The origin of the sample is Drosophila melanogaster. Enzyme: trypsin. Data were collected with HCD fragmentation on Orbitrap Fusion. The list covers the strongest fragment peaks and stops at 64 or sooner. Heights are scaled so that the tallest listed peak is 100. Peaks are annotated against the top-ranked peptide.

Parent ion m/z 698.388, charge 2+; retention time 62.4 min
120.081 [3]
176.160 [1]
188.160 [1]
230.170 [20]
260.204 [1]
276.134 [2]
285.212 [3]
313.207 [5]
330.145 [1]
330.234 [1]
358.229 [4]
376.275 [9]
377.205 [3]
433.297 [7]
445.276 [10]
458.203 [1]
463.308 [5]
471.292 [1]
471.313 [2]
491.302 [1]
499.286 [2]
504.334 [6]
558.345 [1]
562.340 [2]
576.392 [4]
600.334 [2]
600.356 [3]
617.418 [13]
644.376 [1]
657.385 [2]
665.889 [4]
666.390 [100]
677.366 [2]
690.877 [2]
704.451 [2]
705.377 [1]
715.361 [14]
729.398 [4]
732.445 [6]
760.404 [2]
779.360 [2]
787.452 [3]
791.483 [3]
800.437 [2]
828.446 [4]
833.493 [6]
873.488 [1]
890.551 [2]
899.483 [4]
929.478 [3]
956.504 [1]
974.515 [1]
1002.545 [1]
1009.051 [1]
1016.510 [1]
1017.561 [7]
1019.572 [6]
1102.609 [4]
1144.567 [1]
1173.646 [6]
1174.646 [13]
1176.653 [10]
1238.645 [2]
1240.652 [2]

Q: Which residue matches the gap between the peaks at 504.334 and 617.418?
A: Gap: 113.084 | Match: leucine or isoleucine (L/I) | Residue mass: 113.084

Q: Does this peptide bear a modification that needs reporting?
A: Yes, it has a TMT 6/10/11-plex tag on the N-terminus, oxidation on M1 and a TMT 6/10/11-plex tag on K8.

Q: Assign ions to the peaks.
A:
376.275,y1 +K(+229.16)
433.297,y2 +G
504.334,y3 +A
617.418,y4 +L
732.445,y5 +D
833.493,y6 +T
1019.572,y7 +W
377.205,b1 +(+229.16)-M(+15.99)
779.360,b4 +WTD
1002.545,y7-NH3
499.286,b2-CH4SO
600.334,b3-CH4SO
715.361,b4-CH4SO
828.446,b5-CH4SO
899.483,b6-CH4SO
956.504,b7-CH4SO
666.390,prec-CH4SO++
230.170,whole tag

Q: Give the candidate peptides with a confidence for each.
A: (+229.16)-M(+15.99)WTDLAGK(+229.16) (99%)

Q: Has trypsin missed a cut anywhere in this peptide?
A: No missed cleavages.

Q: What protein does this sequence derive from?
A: RH08058p (CG7322, Q8SYA6), residues 1 to 8 (not unique: other genes encoding it, 1).

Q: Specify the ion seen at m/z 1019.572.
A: The ion observed at m/z 1019.572 is y7. It represents the last 7 residues (WTDLAGK), charge 1+.

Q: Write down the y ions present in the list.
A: y1, y2, y3, y4, y5, y6 and y7.